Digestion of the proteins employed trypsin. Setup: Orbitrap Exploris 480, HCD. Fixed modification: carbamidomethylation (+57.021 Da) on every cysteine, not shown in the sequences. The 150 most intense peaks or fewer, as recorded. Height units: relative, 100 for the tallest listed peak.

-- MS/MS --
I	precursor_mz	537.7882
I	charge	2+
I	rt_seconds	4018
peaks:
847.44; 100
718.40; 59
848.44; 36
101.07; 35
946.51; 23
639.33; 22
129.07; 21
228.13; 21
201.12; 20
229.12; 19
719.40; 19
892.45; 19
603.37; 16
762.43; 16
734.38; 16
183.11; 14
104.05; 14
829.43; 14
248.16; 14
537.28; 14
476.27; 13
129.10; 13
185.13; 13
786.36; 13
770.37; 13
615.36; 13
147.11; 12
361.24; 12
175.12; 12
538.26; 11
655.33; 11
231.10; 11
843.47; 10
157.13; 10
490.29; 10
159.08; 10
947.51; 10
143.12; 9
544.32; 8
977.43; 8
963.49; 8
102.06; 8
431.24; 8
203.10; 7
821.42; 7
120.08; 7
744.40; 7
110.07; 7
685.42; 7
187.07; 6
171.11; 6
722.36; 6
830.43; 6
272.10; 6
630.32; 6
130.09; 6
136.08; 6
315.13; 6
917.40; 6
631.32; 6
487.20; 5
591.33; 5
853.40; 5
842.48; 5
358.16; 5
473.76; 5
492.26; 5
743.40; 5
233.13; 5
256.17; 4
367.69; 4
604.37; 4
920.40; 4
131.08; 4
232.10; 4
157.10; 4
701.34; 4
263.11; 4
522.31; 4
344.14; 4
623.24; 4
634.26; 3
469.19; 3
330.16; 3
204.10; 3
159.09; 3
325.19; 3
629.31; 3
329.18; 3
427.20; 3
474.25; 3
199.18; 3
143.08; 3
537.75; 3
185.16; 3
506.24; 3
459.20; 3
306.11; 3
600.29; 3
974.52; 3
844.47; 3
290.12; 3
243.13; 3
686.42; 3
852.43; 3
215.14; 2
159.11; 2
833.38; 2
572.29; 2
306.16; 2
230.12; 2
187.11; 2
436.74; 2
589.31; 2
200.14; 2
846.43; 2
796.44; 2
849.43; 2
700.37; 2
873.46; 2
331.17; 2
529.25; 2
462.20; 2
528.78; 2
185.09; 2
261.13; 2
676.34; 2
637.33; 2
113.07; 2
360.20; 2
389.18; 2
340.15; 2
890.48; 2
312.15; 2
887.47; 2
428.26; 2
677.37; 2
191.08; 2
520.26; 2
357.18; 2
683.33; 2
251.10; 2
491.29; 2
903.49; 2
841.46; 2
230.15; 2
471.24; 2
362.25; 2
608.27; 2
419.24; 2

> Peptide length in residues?
10 residues in total.

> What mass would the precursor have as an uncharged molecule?
Subtract 1.00728 from the m/z and multiply the result by 2: 1073.562 Da.

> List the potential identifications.
GAVEDLELTK
Posterior probability: 99%

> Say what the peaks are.
101.07 a2; 102.06 immonium E; 129.07 b2; 129.10 y1-H2O; 130.09 y1-NH3; 147.11 y1; 200.14 a3; 228.13 b3; 230.15 y2-H2O; 248.16 y2; 329.18 a4; 340.15 EDL-H2O internal; 344.14 VED internal; 357.18 b4; 358.16 EDL internal; 361.24 y3; 362.25 y3 isotope; 471.24 DLEL internal; 473.76 y8++; 487.20 EDLE internal; 490.29 y4; 491.29 y4 isotope; 528.78 precursor-H2O++; 603.37 y5; 604.37 y5 isotope; 718.40 y6; 719.40 y6 isotope; 829.43 y7-H2O; 830.43 y7-H2O isotope; 847.44 y7; 848.44 y7 isotope; 946.51 y8; 947.51 y8 isotope
Probable co-eluting peptide: DAQFALAANR [z=2] - 175.12 y1; 187.07 b2; 315.13 b3; 360.20 y3; 431.24 y4; 462.20 b4; 544.32 y5; 615.36 y6; 762.43 y7; 890.48 y8